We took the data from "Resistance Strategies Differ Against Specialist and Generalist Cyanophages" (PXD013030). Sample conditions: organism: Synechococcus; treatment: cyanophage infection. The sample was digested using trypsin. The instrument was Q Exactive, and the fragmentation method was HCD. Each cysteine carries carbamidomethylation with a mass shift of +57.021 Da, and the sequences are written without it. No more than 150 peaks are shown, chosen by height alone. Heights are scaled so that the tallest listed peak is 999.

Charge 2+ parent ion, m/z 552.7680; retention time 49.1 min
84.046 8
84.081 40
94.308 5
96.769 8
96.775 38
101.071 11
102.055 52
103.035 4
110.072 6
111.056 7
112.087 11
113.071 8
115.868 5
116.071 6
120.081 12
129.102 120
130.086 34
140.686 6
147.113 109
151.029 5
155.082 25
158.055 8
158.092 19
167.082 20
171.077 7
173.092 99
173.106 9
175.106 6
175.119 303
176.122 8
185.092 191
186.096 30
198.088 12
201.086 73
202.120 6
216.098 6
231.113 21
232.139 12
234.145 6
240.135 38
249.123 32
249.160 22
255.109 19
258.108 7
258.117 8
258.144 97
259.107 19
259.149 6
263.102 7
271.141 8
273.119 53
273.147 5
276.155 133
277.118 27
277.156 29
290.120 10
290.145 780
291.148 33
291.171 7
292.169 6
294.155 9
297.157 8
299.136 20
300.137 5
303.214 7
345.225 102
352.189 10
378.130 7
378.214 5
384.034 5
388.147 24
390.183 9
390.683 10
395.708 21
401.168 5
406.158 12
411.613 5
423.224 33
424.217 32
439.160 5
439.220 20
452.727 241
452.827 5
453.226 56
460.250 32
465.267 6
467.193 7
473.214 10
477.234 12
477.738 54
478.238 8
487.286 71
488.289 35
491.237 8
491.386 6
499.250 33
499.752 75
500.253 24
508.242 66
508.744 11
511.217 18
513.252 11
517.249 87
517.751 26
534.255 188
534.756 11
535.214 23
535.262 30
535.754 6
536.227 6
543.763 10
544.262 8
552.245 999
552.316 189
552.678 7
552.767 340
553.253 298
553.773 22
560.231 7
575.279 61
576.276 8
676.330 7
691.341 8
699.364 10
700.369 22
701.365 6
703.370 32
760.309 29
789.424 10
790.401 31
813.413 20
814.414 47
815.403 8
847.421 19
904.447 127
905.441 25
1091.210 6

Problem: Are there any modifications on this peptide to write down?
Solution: The answer is no.

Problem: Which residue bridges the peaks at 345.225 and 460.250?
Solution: The gap amounts to 115.025; the matching residue is aspartate (D) at residue mass 115.027.

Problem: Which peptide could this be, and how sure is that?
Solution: AEGGSKDDLGR
How sure: 99%

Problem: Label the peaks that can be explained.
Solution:
mz,ion
552.767,precursor 2+
175.119,y1
452.727,y9 2+
904.447,y9
345.225,y3
173.092,a2
517.249,y10 2+
201.086,b2
508.242,y10-H2O 2+
575.279,y5
453.226,y9 2+ iso1
102.055,Imm-E
84.081,Imm-K-NH3
424.217,y8 2+
460.250,y4
703.370,y6
790.401,y7
760.309,b8
517.751,y10 2+ iso1
395.708,y7 2+
847.421,y8
158.092,y1-NH3
232.139,y2
112.087,Imm-R-NH3
508.744,y10-H2O 2+ iso1
352.189,y6 2+
543.763,precursor-H2O 2+
84.046,Imm-E-H2O
176.122,y1 iso1
544.262,precursor-H2O 2+ iso1
576.276,y5 iso1
258.108,b3
401.168,int DDLG

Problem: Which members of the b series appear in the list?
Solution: b2, b3 and b8.

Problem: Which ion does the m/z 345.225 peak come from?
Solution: The signal at m/z 345.225 is annotated y3: the last 3 residues (LGR), charge 1+.